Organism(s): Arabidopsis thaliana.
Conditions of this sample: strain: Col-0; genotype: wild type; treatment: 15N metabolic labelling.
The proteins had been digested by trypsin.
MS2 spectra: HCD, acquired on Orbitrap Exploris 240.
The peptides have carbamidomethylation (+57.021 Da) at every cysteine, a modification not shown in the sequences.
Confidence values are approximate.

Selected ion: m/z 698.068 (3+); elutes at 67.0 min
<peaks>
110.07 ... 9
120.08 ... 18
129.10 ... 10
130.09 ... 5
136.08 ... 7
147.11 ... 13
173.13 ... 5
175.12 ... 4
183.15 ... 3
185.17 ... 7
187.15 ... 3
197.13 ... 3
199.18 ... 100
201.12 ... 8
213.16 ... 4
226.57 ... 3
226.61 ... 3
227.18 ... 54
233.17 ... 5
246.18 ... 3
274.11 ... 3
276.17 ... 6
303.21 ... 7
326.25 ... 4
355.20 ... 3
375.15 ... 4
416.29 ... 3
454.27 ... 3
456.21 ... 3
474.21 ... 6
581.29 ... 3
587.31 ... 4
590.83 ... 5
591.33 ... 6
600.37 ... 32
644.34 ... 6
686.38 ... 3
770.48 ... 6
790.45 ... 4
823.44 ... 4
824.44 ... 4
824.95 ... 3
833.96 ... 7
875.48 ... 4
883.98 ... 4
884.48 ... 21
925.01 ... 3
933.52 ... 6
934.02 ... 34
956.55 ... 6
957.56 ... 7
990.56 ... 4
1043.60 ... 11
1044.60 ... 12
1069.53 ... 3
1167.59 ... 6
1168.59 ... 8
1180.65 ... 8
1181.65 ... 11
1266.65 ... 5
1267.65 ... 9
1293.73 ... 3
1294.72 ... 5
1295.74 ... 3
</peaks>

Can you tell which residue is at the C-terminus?
Lysine [K].

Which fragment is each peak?
147.11 [y1 +K], 246.18 [y2 +V], 303.21 [y3 +G], 416.29 [y4 +L], 600.37 [y6 +PS], 770.48 [y8 +AV], 956.55 [y9 +W], 1043.60 [y10 +S], 1180.65 [y11 +H], 590.83 [y11 2+], 1293.73 [y12 +L], 883.98 [y17 2+], 933.52 [y18 2+ +V], 227.18 [b2 +II], 326.25 [b3 +V], 129.10 [y1-H2O], 130.09 [y1-NH3], 824.95 [y16-NH3 2+], 875.48 [y17-NH3 2+], 925.01 [y18-NH3 2+], 199.18 [a2], 173.13 [internal VT-CO], 185.17 [internal IV-CO], 197.13 [internal VP], 201.12 [internal VT], 213.16 [internal IV], 274.11 [internal SAD], 355.20 [internal AVPS], 375.15 [internal TSAD], 454.27 [internal PSLGV], 110.07 [immonium H], 591.33 [y11 2+ M+1], 957.56 [y9 M+1], 1044.60 [y10 M+1], 1181.65 [y11 M+1]

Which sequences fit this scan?
* IIVTSADVLHSWAVPSLGVK - almost certain, 99%

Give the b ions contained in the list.
b2 and b3.

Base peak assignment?
Assignment for m/z 199.18: a2, i.e. the first 2 residues (II), charge 1+, minus CO.

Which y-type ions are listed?
y1, y2, y3, y4, y6, y8, y9, y10, y11, y12, y17 and y18.